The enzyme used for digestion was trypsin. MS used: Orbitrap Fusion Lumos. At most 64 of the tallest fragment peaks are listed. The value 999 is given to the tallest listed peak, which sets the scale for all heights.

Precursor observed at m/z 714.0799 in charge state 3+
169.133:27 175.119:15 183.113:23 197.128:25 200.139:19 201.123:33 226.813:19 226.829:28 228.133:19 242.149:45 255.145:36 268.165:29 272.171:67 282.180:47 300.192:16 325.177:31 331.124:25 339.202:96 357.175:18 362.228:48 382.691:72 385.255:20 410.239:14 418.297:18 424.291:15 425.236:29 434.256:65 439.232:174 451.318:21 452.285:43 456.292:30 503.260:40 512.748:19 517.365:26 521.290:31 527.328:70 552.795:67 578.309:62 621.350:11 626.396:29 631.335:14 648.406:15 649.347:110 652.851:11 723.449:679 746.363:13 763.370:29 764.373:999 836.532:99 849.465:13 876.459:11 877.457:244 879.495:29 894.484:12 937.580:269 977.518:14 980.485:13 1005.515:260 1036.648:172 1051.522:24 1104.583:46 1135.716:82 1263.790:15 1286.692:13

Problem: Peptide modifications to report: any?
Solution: Yes. Modification entry: a TMTpro tag on the N-terminus.

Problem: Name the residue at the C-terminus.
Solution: Arginine, R.

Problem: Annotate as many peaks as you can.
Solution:
y1: 175.119
y2: 272.171
y3: 385.255
y4: 456.292
y5: 527.328
y6: 626.396
y7: 723.449
y7^2: 362.228
y8: 836.532
y9: 937.580
y10: 1036.648
y11: 1135.716
b1: 434.256
b2: 521.290
b3: 578.309
b4: 649.347
b5: 764.373
b6: 877.457
b7: 1005.515
b8: 1104.583
y2-NH3: 255.145
b4-H2O: 631.335
b5-H2O: 746.363
b10-H2O: 1286.692
a4: 621.350
a6: 849.465
a7: 977.518
internal PV-CO: 169.133
internal VT-H2O: 183.113
internal PV: 197.128
internal QV-CO: 200.139
internal VT: 201.123
internal QV: 228.133
internal IQ: 242.149
internal PVA: 268.165
internal AIP: 282.180
internal VVT: 300.192
internal SGAD: 331.124
internal PVAA: 339.202
internal DIQ: 357.175
internal PVAAI: 452.285

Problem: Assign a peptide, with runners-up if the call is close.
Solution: (tmtpro)-ESGADIQVVTLPVAAIPR - 0.99

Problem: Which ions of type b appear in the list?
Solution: b1, b2, b3, b4, b5, b6, b7 and b8.

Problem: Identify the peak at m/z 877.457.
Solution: Assignment for m/z 877.457: b6, i.e. the first 6 residues (ESGADI), charge 1+.